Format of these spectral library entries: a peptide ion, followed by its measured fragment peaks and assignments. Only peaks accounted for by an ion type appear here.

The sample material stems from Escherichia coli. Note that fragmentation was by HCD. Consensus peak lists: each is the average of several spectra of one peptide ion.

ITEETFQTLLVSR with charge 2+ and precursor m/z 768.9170
101.071	160	imm. Q
102.055	332	imm. E
120.081	999	imm. F
158.093	89	y1-NH3
175.119	375	y1
187.144	292	a2
197.129	298	b2-H2O
215.139	223	b2
262.151	125	y2
326.173	143	b3-H2O
474.304	109	y4
587.390	92	y5
688.435	221	y6
816.489	220	y7
963.570	254	y8
1064.608	240	y9
1193.662	152	y10
1322.690	244	y11
1423.749	120	y12
Chance of being right: 0.99